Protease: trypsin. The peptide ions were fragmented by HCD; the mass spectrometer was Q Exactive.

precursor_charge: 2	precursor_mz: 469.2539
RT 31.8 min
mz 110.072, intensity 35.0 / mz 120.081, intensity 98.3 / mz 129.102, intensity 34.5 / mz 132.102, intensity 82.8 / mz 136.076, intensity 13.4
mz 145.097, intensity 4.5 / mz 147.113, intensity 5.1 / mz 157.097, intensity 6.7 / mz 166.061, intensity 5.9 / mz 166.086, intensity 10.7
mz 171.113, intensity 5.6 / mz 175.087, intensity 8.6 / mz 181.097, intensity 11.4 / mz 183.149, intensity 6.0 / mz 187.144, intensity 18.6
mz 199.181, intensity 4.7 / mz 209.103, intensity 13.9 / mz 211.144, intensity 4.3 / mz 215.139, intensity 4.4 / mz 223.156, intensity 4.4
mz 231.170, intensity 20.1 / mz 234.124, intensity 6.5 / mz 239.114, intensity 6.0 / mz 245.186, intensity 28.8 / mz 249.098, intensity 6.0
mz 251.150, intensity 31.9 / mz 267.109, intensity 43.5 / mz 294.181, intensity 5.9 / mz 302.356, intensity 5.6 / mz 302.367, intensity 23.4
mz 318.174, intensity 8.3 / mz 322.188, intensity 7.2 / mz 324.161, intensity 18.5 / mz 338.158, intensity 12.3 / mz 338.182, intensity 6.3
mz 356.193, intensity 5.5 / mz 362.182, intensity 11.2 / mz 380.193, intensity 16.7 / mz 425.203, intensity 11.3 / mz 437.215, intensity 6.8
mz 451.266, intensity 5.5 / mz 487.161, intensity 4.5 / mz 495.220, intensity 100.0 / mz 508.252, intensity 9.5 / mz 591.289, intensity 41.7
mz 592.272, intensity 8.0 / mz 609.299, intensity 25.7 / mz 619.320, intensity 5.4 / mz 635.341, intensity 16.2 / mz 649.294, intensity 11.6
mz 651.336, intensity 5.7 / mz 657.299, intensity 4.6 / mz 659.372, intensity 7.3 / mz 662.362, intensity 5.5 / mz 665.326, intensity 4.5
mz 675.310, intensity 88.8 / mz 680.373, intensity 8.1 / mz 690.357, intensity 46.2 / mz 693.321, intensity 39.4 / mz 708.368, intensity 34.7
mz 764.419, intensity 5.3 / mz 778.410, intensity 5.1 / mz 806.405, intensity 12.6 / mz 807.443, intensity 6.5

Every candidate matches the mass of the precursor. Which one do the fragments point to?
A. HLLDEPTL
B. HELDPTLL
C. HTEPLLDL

HELDPTLL, listed as B.

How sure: 0.99
Explained peaks: b4 495.220, b6-H2O 675.310, y1 132.102, b2 267.109, b6 693.321, imm(H) 110.072, y2 245.186, internal-TL-CO 187.144, b3 380.193, b7 806.405, b6-H2O²⁺ 338.158, b3-H2O 362.182, b5 592.272, b2-H2O 249.098, a2 239.114, a7 778.410, a6 665.326, internal-TL 215.139